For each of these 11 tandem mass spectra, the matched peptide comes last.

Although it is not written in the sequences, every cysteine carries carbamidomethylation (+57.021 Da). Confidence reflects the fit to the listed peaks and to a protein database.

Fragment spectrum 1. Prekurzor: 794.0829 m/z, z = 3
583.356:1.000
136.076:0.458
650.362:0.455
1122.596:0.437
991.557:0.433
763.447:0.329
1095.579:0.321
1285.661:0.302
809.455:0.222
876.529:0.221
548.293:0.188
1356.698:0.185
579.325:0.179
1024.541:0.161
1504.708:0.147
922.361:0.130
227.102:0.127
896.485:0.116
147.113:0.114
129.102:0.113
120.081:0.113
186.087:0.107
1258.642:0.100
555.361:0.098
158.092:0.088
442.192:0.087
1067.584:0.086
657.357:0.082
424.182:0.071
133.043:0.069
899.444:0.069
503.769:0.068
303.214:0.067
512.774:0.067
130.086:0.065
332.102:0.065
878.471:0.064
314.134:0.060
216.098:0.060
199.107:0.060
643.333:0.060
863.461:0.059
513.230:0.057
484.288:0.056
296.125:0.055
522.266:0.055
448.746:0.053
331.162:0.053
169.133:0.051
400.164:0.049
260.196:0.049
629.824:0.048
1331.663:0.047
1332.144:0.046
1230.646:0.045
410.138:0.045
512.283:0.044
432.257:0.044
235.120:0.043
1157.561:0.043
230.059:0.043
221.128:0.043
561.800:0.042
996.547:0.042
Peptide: VRDLVPESQAYMDLLAFERK, 0.99
Theoretical neutral mass: 2379.2257 Da | Bond coverage: 15 of 19 | Species: Trichoplusia ni
Interpreted peaks: [(120.081, "b2-NH3^2"), (129.102, "y1-H2O"), (130.086, "y1-NH3"), (136.076, "immonium Y"), (147.113, "y1"), (199.107, "int. PE-CO"), (216.098, "int. SQ"), (227.102, "int. PE"), (296.125, "int. PES-H2O"), (303.214, "y2"), (314.134, "int. PES"), (410.138, "int. YMD"), (432.257, "y3"), (442.192, "int. PESQ"), (448.746, "b8^2"), (484.288, "b4"), (503.769, "b9-H2O^2"), (512.774, "b9^2"), (513.230, "int. PESQA"), (548.293, "b10^2"), (555.361, "a5"), (561.800, "y9^2"), (579.325, "y4"), (583.356, "b5"), (629.824, "b11^2"), (643.333, "y10^2"), (650.362, "y5"), (763.447, "y6"), (809.455, "b7"), (876.529, "y7"), (878.471, "b8-H2O"), (896.485, "b8"), (899.444, "y15^2"), (991.557, "y8"), (996.547, "a9"), (1024.541, "b9"), (1067.584, "a10"), (1095.579, "b10"), (1122.596, "y9"), (1230.646, "a11"), (1258.642, "b11"), (1285.661, "y10"), (1356.698, "y11"), (1504.708, "b13")]

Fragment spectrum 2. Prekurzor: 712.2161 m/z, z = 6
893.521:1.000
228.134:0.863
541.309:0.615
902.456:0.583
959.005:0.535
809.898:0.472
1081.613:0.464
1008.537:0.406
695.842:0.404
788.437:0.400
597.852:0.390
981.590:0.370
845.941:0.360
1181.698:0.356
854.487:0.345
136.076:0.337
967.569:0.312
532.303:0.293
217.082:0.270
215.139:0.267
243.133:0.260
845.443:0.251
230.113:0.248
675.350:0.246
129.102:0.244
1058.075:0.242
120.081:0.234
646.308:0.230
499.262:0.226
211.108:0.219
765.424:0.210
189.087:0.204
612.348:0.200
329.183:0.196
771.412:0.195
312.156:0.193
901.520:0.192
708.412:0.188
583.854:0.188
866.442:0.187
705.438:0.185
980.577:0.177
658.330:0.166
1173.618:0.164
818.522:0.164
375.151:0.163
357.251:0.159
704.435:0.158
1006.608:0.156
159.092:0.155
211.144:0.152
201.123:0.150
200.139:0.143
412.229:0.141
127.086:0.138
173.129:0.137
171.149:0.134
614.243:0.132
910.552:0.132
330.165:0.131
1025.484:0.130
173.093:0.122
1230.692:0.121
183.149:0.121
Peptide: VQTAALRAVGNIVTGTDEQTQVVLNCDALSHLPALLSHQK, 0.90
Theoretical neutral mass: 4267.2383 Da | Bond coverage: 18 of 39 | Species: Trichoplusia ni
Interpreted peaks: [(129.102, "y1-H2O"), (173.093, "int. TA"), (173.129, "int. VT-CO"), (183.149, "int. LP-CO"), (189.087, "int. TD-CO"), (200.139, "a2"), (201.123, "int. VT"), (211.108, "b2-NH3"), (211.144, "int. LP"), (217.082, "int. TD"), (228.134, "b2"), (230.113, "int. QT"), (312.156, "b3-NH3"), (329.183, "b3"), (375.151, "int. TGTD"), (412.229, "y3"), (499.262, "y4"), (532.303, "b11-H2O^2"), (541.309, "b11^2"), (597.852, "b12^2"), (612.348, "y5"), (708.412, "y6-NH3"), (765.424, "y14^2"), (845.443, "y15^2"), (845.941, "y15^2 M+1"), (893.521, "y8"), (902.456, "y16^2"), (910.552, "b9"), (959.005, "y17^2"), (967.569, "b10"), (1006.608, "y9"), (1008.537, "y18^2"), (1058.075, "y19^2"), (1081.613, "b11"), (1230.692, "y11")]

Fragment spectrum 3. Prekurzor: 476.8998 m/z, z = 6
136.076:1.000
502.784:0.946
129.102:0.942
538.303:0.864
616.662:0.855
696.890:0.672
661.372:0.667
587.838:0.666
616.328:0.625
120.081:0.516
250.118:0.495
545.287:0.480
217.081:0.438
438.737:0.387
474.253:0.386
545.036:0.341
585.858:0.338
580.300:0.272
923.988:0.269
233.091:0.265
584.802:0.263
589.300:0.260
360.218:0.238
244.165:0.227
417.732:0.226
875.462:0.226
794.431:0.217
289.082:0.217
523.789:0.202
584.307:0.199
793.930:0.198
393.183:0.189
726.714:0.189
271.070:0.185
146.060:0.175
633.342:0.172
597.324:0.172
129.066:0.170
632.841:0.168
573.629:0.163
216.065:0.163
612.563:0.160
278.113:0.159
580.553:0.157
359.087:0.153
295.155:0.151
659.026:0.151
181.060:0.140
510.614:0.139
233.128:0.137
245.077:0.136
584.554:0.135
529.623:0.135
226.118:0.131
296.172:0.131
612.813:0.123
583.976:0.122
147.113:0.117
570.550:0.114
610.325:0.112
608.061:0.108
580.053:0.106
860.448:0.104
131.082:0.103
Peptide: NYDEGTSDKPYGHAFVAGIDRYPRK, 0.99
Theoretical neutral mass: 2855.3627 Da | Bond coverage: 14 of 24 | Species: Trichoplusia ni
Interpreted peaks: [(120.081, "immonium F"), (129.066, "int. AG"), (129.102, "y1-H2O"), (136.076, "immonium Y"), (147.113, "y1"), (217.081, "int. DE-CO"), (245.077, "int. DE"), (250.118, "a2"), (278.113, "b2"), (360.218, "y5^2"), (417.732, "y6^2"), (502.784, "y8^2"), (510.614, "y13^3"), (529.623, "y14^3"), (538.303, "y9^2"), (583.976, "y15^3"), (584.307, "y15^3 M+1"), (587.838, "y10^2"), (616.328, "y16^3"), (616.662, "y16^3 M+1"), (659.026, "y17^3"), (661.372, "y11^2"), (696.890, "y12^2"), (793.930, "y14^2"), (794.431, "y14^2 M+1"), (875.462, "y15^2"), (923.988, "y16^2")]

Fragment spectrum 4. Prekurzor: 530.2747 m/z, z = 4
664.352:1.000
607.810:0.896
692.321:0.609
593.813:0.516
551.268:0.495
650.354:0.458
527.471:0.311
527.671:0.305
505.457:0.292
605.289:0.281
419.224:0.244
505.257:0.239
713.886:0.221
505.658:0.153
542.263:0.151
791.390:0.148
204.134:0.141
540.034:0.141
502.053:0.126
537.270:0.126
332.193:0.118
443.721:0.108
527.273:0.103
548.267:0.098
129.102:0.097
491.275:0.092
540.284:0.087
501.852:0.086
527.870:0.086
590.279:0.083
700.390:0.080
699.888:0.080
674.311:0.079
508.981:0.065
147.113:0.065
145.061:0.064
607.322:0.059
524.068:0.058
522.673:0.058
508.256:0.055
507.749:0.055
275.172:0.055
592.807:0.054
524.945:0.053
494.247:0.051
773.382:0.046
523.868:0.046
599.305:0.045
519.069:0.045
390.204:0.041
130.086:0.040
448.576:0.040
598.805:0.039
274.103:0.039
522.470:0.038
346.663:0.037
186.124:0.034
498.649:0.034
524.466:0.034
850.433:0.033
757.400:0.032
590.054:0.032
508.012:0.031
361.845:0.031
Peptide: LERESRDQSIIVSGESGAGK, 0.99
Theoretical neutral mass: 2117.0713 Da | Bond coverage: 13 of 19 | Species: Trichoplusia ni
Interpreted peaks: [(129.102, "y1-H2O"), (130.086, "y1-NH3"), (145.061, "int. SG"), (147.113, "y1"), (186.124, "y2-H2O"), (204.134, "y2"), (274.103, "int. SGE"), (275.172, "y3"), (332.193, "y4"), (346.663, "y8^2"), (419.224, "y5"), (443.721, "b7^2"), (507.749, "b8^2"), (542.263, "b9-H2O^2"), (548.267, "y6"), (551.268, "b9^2"), (598.805, "b10-H2O^2"), (599.305, "b10-H2O^2 M+1"), (605.289, "y7"), (607.810, "b10^2"), (664.352, "b11^2"), (674.311, "y8-H2O"), (692.321, "y8"), (713.886, "b12^2"), (757.400, "b13^2"), (773.382, "y9-H2O"), (791.390, "y9"), (850.433, "b15^2")]

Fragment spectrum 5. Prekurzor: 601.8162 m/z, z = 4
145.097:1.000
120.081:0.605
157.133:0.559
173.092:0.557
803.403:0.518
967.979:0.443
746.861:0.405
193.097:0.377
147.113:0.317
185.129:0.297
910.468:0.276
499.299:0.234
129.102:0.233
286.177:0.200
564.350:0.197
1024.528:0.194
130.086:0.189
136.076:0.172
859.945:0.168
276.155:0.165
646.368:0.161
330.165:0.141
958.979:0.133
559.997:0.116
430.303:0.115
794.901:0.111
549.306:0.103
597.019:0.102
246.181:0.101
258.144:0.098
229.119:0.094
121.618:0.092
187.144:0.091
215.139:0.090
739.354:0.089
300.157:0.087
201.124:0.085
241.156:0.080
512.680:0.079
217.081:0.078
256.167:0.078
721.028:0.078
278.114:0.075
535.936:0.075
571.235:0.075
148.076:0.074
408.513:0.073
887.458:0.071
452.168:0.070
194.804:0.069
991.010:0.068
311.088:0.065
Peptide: TALAIDTIINQQRFNKGEDEK, 0.99
Theoretical neutral mass: 2403.2394 Da | Bond coverage: 10 of 20 | Species: Trichoplusia ni
Interpreted peaks: [(120.081, "immonium F"), (129.102, "y1-H2O"), (130.086, "y1-NH3"), (145.097, "a2"), (147.113, "y1"), (157.133, "int. AL-CO"), (173.092, "b2"), (185.129, "int. AL"), (187.144, "int. TI-CO"), (201.124, "int. ID-CO"), (215.139, "int. TI"), (217.081, "int. DT"), (229.119, "int. ID"), (256.167, "int. ALA"), (258.144, "y2-H2O"), (276.155, "y2"), (286.177, "b3"), (300.157, "int. AID"), (330.165, "int. IDT"), (535.936, "y13^3"), (746.861, "y12^2"), (803.403, "y13^2"), (859.945, "y14^2"), (910.468, "y15^2"), (958.979, "y16-H2O^2"), (967.979, "y16^2"), (1024.528, "y17^2")]

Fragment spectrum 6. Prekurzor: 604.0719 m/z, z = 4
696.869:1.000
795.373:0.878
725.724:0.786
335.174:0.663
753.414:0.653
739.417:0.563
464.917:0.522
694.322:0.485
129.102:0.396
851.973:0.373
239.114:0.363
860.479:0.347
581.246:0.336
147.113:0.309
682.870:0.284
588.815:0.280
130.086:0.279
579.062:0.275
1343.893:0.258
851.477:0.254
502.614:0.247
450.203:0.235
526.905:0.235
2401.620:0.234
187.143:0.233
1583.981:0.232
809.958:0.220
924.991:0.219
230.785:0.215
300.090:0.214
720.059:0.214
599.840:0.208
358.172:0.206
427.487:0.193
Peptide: THGEVERRIVSQLLTLMDGMK, 0.90
Theoretical neutral mass: 2412.2617 Da | Bond coverage: 9 of 20 | Species: Trichoplusia ni
Interpreted peaks: [(129.102, "y1-H2O"), (130.086, "y1-NH3"), (147.113, "y1"), (239.114, "b2"), (335.174, "y3"), (450.203, "y4"), (464.917, "b12^3"), (502.614, "b13^3"), (581.246, "y5"), (694.322, "y6"), (696.869, "b12^2"), (725.724, "y19^3"), (753.414, "b13^2"), (795.373, "y7"), (809.958, "b14^2"), (851.477, "b15-H2O^2"), (851.973, "b15-NH3^2"), (860.479, "b15^2")]

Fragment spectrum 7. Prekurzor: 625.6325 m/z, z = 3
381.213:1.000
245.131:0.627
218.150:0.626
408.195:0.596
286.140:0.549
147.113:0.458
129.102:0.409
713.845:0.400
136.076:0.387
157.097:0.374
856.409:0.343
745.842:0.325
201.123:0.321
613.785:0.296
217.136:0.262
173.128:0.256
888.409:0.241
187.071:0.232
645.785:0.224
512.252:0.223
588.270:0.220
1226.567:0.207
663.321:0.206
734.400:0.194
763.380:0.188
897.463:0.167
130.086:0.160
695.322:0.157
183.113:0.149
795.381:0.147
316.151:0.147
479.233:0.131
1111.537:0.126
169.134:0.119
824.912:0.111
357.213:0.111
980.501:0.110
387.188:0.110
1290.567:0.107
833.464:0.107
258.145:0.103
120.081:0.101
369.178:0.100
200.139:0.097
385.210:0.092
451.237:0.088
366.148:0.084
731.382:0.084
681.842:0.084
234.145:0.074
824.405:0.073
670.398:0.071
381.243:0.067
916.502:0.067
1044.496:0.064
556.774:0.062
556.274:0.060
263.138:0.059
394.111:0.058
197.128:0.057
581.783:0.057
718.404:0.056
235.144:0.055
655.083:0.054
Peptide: VGEVTVDMM(ox)YGGM(ox)RGIK, 0.95
Theoretical neutral mass: 1873.8736 Da | Bond coverage: 11 of 16 | Species: Trichoplusia ni
Interpreted peaks: [(129.102, "a2"), (130.086, "y1-NH3"), (136.076, "immonium Y"), (147.113, "y1"), (157.097, "b2"), (258.145, "a3"), (286.140, "b3"), (316.151, "int. TVD"), (357.213, "a4"), (385.210, "b4"), (387.188, "int. GEVT"), (394.111, "int. DMM(ox)"), (556.274, "y10-CH4SO^2"), (556.774, "y10-CH4SO^2 M+1"), (588.270, "y10^2"), (613.785, "y11-CH4SO^2"), (645.785, "y11^2"), (663.321, "y12-CH4SO^2"), (670.398, "y7-CH4SO"), (695.322, "y12^2"), (713.845, "y13-CH4SO^2"), (734.400, "y7"), (745.842, "y13^2"), (763.380, "y14-CH4SO^2"), (795.381, "y14^2"), (833.464, "y8-CH4SO"), (856.409, "y16-CH4SO^2"), (888.409, "y16^2"), (897.463, "y8"), (980.501, "y9-CH4SO"), (1044.496, "y9"), (1111.537, "y10-CH4SO"), (1226.567, "y11-CH4SO"), (1290.567, "y11")]

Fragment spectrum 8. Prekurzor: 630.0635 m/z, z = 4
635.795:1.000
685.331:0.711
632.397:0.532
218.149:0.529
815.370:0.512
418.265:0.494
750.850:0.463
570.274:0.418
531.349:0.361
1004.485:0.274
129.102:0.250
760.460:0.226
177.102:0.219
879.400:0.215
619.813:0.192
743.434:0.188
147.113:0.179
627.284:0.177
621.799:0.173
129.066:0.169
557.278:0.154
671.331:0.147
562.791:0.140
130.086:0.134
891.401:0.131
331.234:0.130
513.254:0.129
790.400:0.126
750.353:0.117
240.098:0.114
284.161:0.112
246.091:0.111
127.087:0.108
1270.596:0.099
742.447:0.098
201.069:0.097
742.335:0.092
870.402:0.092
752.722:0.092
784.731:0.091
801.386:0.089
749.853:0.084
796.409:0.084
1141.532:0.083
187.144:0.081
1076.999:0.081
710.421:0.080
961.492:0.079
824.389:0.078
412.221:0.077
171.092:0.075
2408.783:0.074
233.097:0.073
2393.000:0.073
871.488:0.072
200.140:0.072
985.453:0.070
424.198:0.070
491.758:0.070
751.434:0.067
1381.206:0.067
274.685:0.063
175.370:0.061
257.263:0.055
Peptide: MNDSTRSVLHEVMEQQTLSIAK, 0.99
Theoretical neutral mass: 2516.2363 Da | Bond coverage: 15 of 21 | Species: Trichoplusia ni
Interpreted peaks: [(129.102, "y1-H2O"), (130.086, "y1-NH3"), (147.113, "y1"), (200.140, "y2-H2O"), (218.149, "y2"), (246.091, "b2"), (331.234, "y3"), (418.265, "y4"), (424.198, "b11^3"), (531.349, "y5"), (627.284, "b11-NH3^2"), (632.397, "y6"), (635.795, "b11^2"), (685.331, "b12^2"), (742.335, "b13-NH3^2"), (742.447, "y7-H2O"), (743.434, "y7-NH3"), (750.850, "b13^2"), (760.460, "y7"), (815.370, "b14^2"), (870.402, "b15-H2O^2"), (871.488, "y8-NH3"), (879.400, "b15^2"), (891.401, "b8"), (1004.485, "b9"), (1141.532, "b10"), (1270.596, "b11")]

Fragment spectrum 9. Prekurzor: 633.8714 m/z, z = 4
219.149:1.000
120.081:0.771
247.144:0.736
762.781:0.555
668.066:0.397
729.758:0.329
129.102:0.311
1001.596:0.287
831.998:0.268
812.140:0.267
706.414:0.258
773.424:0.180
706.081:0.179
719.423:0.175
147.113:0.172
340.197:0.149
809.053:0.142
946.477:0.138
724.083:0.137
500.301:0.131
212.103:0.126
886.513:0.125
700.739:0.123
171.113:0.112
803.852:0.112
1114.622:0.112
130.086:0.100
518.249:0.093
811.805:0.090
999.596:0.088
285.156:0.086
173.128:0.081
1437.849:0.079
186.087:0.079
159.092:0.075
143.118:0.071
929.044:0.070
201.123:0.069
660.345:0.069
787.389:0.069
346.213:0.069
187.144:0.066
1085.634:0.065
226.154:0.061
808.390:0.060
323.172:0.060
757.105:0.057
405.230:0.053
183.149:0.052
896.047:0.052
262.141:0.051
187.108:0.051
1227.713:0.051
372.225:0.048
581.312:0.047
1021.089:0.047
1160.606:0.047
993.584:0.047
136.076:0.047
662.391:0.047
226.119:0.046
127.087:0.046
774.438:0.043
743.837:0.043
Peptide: VFVANPNKPKPILDILLRNQDK, 0.99
Theoretical neutral mass: 2531.4588 Da | Bond coverage: 16 of 21 | Species: Trichoplusia ni
Interpreted peaks: [(120.081, "immonium F"), (129.102, "y1-H2O"), (130.086, "y1-NH3"), (143.118, "int. VA-CO"), (147.113, "y1"), (171.113, "int. VA"), (186.087, "int. AN"), (212.103, "int. NP"), (219.149, "a2"), (226.154, "int. KP"), (247.144, "b2"), (262.141, "y2"), (285.156, "int. VAN"), (340.197, "int. PNK"), (346.213, "b3"), (500.301, "y8^2"), (660.345, "y5"), (662.391, "y11-NH3^2"), (668.066, "y17^3"), (706.081, "y18^3"), (706.414, "y18^3 M+1"), (719.423, "y12^2"), (729.758, "y19^3"), (762.781, "y20^3"), (773.424, "y6"), (811.805, "y21^3"), (831.998, "y14^2"), (886.513, "y7"), (896.047, "y15^2"), (999.596, "y8"), (1001.596, "y17^2"), (1114.622, "y9"), (1227.713, "y10"), (1437.849, "y12")]

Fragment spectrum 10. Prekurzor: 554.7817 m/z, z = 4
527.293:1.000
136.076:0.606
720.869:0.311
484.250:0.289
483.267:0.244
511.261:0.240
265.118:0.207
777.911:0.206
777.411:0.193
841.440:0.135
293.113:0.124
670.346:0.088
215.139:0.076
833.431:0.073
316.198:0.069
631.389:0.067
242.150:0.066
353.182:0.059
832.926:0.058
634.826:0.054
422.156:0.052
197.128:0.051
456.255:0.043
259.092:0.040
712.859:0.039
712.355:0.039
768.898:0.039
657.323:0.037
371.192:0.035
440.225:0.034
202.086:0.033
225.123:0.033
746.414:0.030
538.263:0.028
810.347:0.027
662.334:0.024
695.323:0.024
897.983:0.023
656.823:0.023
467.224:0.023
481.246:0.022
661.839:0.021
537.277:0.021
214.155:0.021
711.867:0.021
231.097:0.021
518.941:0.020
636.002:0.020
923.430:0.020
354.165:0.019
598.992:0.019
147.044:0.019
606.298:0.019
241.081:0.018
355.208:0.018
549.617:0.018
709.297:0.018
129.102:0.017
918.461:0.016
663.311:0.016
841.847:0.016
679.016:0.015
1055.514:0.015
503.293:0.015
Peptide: YEELQITAGRHGDDLRNTK, 0.99
Theoretical neutral mass: 2215.0982 Da | Bond coverage: 11 of 18 | Species: Homo sapiens
Interpreted peaks: [(129.102, "y1-H2O"), (136.076, "immonium Y"), (197.128, "int. IT-H2O"), (214.155, "int. LQ-CO"), (215.139, "int. IT"), (231.097, "int. EE-CO"), (241.081, "int. EE-H2O"), (242.150, "int. LQ"), (259.092, "int. EE"), (265.118, "a2"), (293.113, "b2"), (316.198, "y5^2"), (353.182, "int. ELQ-H2O"), (371.192, "int. ELQ"), (422.156, "b3"), (598.992, "y16^3"), (631.389, "y5"), (634.826, "y11^2"), (670.346, "y12^2"), (711.867, "y13-H2O^2"), (712.355, "y13-NH3^2"), (712.859, "y13-NH3^2 M+1"), (720.869, "y13^2"), (746.414, "y6"), (768.898, "y14-NH3^2"), (777.411, "y14^2"), (777.911, "y14^2 M+1"), (832.926, "y15-NH3^2"), (833.431, "y15-NH3^2 M+1"), (841.440, "y15^2"), (897.983, "y16^2"), (918.461, "y8"), (1055.514, "y9")]

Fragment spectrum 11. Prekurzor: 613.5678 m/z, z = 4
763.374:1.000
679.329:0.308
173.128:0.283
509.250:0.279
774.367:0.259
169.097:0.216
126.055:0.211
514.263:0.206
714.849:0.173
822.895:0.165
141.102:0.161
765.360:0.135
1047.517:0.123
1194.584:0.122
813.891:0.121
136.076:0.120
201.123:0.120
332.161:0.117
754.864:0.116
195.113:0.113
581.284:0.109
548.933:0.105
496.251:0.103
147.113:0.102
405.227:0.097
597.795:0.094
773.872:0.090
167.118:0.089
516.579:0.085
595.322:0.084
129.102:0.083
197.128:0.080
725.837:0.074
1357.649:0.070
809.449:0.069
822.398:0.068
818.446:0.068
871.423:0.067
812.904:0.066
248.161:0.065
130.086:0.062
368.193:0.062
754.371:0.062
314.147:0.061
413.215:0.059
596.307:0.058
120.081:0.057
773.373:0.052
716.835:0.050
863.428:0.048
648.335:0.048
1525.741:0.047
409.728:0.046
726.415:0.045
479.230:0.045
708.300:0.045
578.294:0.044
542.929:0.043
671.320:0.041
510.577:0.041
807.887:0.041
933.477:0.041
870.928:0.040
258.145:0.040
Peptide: TVQNAVITVPAYFNDSQRQATK, 0.90
Theoretical neutral mass: 2450.2554 Da | Bond coverage: 13 of 21
Interpreted peaks: [(120.081, "immonium F"), (129.102, "y1-H2O"), (130.086, "y1-NH3"), (136.076, "immonium Y"), (141.102, "int. PA-CO"), (147.113, "y1"), (169.097, "int. PA"), (173.128, "a2"), (197.128, "int. VP"), (201.123, "b2"), (248.161, "y2"), (314.147, "int. QNA"), (332.161, "int. PAY"), (409.728, "y7^2"), (413.215, "int. VQNA"), (479.230, "int. PAYF"), (496.251, "b5-H2O"), (509.250, "y13^3"), (514.263, "b5"), (595.322, "b6-H2O"), (596.307, "b6-NH3"), (597.795, "y10^2"), (679.329, "y11^2"), (708.300, "int. PAYFND"), (714.849, "y12^2"), (726.415, "b7"), (754.371, "y13-H2O^2"), (754.864, "y13-NH3^2"), (763.374, "y13^2"), (809.449, "b8-H2O"), (812.904, "y14^2"), (818.446, "y7"), (863.428, "y15^2"), (933.477, "y8"), (1047.517, "y9"), (1194.584, "y10"), (1357.649, "y11"), (1525.741, "y13")]

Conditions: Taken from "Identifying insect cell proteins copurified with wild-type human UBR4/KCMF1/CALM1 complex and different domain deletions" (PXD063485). The sample was obtained from Trichoplusia ni. Complexes overexpressed in High Five cells, purified by HisTrap and size-exclusion chromatography; in-solution urea denaturation, DTT/IAA, digestion with trypsin, LysC or AspN (semi-specific N-terminal search); Orbitrap Exploris 480. Sample conditions: strain: High Five cells; material: purified recombinant human UBR4/KCMF1/CALM1 complex with copurified insect proteins; extract: HisTrap affinity and size-exclusion purification. Digestion was done with trypsin. The measurements used Orbitrap Exploris 480 as the mass spectrometer and HCD for fragmentation.